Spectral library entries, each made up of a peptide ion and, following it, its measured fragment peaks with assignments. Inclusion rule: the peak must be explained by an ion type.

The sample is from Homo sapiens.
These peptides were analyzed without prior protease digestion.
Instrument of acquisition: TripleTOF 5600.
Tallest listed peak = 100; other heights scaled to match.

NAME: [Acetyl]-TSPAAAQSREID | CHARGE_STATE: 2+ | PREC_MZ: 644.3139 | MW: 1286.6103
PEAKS
889.440; 100.0 [y8] / 529.272; 77.3 [y10^2] / 960.476; 63.2 [y9] / 1057.506; 41.5 [y10] / 1041.493; 35.4 [b10] / 818.406; 32.6 [y7]
747.371; 32.2 [y6] / 240.135; 29.1 [internal-PAA] / 572.785; 19.3 [y11^2] / 912.487; 16.6 [b9] / 310.137; 15.1 [b3-H2O] / 619.301; 14.8 [y5]
532.282; 14.3 [y4] / 470.225; 13.9 [b5] / 399.193; 13.4 [b4] / 247.137; 12.5 [y2] / 729.353; 10.3 [y6-H2O] / 635.313; 9.9 [precursor-H2O^2]
521.244; 9.5 [b10^2] / 942.450; 7.0 [y9-H2O] / 1154.565; 6.0 [b11] / 1023.487; 5.8 [b10-H2O] / 1013.518; 5.8 [a10]
$$$$
Chance of being right: 0.99